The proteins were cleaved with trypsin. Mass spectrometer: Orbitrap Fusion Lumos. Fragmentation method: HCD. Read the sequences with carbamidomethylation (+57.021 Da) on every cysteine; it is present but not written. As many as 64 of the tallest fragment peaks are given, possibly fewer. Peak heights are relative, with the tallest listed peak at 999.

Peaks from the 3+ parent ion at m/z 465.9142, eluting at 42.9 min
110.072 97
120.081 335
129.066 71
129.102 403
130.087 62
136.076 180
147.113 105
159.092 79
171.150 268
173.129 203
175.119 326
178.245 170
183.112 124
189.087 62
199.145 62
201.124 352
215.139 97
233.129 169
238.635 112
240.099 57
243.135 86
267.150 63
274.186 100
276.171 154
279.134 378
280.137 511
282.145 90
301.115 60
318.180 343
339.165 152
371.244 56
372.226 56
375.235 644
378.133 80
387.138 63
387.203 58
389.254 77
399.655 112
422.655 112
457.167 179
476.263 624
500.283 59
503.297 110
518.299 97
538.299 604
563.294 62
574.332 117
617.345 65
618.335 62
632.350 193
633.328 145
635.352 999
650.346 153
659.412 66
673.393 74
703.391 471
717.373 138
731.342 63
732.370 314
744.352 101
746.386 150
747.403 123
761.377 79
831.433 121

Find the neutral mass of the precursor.
The calculation (m/z − 1.00728) × 3 returns 1394.721 Da.

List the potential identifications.
FKIEDQPYTVR [very strong]

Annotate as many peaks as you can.
175.119 = y1, 274.186 = y2, 375.235 = y3, 538.299 = y4, 635.352 = y5, 318.180 = y5^2, 276.171 = b2, 389.254 = b3, 518.299 = b4, 633.328 = b5, 761.377 = b6, 617.345 = y5-18, 746.386 = y6-17, 371.244 = b3-18, 372.226 = b3-17, 500.283 = b4-18, 744.352 = b6-17, 120.081 = imm. F, 136.076 = imm. Y

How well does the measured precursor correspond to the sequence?
Compared with the calculated m/z (465.9137), the error amounts to +1.0 ppm.